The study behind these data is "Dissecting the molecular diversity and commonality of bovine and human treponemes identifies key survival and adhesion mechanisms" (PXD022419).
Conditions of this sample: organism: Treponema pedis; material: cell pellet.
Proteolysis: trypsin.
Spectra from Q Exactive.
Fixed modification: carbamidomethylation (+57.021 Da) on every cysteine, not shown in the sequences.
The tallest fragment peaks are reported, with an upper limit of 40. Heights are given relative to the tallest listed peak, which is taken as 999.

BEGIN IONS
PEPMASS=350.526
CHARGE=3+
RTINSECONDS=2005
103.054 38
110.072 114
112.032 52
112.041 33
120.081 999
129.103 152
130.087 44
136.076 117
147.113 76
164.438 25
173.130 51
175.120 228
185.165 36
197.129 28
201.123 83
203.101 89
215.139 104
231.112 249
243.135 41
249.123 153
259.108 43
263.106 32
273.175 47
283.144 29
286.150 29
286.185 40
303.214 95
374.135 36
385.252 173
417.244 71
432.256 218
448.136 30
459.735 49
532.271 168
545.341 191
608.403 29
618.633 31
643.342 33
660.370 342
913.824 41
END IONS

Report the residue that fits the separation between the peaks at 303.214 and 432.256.
Spacing 129.042 -> glutamate (E), residue mass 129.043.

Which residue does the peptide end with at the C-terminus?
K, that is, lysine.

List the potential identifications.
LEFDIERK
How sure: 0.99

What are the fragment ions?
147.113: y1+ | 303.214: y2+ | 432.256: y3+ | 545.341: y4+ | 273.175: y4++ | 660.370: y5+ | 243.135: b2+ | 129.103: y1-H2O+ | 130.087: y1-NH3+ | 286.185: y2-NH3+ | 643.342: y5-NH3+ | 459.735: y7-H2O++ | 215.139: a2+ | 286.150: int ER | 120.081: F immonium

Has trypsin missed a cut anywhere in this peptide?
The count is 1, after R7.

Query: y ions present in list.
y1, y2, y3, y4 and y5.

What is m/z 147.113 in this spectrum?
m/z 147.113 is due to y1+, that is, the last residue (K), charge 1+.

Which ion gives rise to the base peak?
The ion observed at m/z 120.081 is F immonium. It represents the immonium ion of phenylalanine.